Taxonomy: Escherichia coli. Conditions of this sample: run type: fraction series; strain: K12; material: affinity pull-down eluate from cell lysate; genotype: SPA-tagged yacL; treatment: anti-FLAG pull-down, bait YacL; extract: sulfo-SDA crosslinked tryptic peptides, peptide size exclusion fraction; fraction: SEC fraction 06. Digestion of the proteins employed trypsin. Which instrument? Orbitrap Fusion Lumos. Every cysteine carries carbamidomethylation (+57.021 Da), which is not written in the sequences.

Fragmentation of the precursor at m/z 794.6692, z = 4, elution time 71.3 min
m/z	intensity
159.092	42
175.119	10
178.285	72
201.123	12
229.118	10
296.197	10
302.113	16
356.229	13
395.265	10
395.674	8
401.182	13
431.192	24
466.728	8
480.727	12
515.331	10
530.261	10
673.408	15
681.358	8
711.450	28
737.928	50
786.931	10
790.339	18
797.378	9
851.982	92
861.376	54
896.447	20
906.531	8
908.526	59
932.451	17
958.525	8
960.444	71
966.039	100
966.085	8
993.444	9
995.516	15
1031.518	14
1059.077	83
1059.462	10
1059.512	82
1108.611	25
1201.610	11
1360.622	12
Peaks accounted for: 175.119 = y1, 515.331 = y4, 711.450 = y6, 356.229 = y6(2+), 673.408 = y11(2+), 737.928 = y12(2+), 851.982 = y14(2+), 908.526 = y15(2+), 966.039 = y16(2+), 1059.077 = y17(2+), 1108.611 = y18(2+), 790.339 = b6, 395.674 = b6(2+), 861.376 = b7, 431.192 = b7(2+), 960.444 = b8, 480.727 = b8(2+), 1059.512 = b9, 530.261 = b9(2+), 1360.622 = b11, 786.931 = y13-NH3(2+), 797.378 = b7-CH4SO, 896.447 = b8-CH4SO, 995.516 = b9-CH4SO, 932.451 = a8, 1031.518 = a9, 201.123 = VE-CO internal, 229.118 = VE internal, 302.113 = WD internal, 401.182 = VWD internal, 159.092 = Imm-W
Possible identities: {"M(+15.99)VEREEAVVWDILDEVIREHPVLLNR": "90%"}
Modifications: oxidation on M1 | Backbone bonds with an ion: 12 of 25 | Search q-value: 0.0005 | Protein match: DNA-directed RNA polymerase subunit beta' (rpoC, P0A8T8) | Residues: 400-425 | Organism: Escherichia coli